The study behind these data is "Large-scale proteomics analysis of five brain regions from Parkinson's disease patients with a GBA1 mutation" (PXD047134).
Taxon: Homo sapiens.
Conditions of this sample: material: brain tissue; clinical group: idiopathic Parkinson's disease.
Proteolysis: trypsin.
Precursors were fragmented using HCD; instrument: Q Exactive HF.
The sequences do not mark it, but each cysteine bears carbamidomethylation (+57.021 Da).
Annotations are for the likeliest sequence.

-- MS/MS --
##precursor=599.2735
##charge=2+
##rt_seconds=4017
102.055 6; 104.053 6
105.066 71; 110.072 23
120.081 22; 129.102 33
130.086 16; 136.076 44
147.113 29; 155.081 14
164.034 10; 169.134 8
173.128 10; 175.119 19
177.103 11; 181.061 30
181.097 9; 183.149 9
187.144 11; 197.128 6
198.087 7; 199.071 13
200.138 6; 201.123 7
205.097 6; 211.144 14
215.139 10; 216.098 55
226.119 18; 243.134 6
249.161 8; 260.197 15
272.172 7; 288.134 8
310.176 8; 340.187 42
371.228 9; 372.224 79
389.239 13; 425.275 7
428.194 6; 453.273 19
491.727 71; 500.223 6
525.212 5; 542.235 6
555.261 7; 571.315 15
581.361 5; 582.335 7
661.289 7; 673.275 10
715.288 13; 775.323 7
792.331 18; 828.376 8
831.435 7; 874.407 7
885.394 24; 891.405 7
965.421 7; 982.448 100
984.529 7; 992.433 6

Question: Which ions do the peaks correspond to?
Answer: y1 +K at 147.11 | y2 +Y at 310.18 | y4 +NM at 555.26 | y5 +C at 715.29 | y6 +L at 828.38 | y7 +G at 885.39 | y8 +P at 982.45 | y8^2 at 491.73 | b2 +SQ at 216.10 | y1-H2O at 129.10 | y1-NH3 at 130.09 | y8-NH3 at 965.42 | b2-H2O at 198.09 | b2-NH3 at 199.07 | int. PGLC at 428.19 | int. PGLCN at 542.24 | int. PGLCNM at 673.28 | imm(M) at 104.05 | imm(Y) at 136.08

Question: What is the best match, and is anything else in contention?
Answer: SQPGLCNMYK [99%]

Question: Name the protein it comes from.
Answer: Isoform 3 of Myelin basic protein (MBP, P02686-3), residues 76 to 85.

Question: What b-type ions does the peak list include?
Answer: b2.

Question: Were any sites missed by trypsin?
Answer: No, none.

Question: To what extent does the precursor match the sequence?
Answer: The theoretical value, m/z 599.2732, yields a relative error of +0.5 ppm.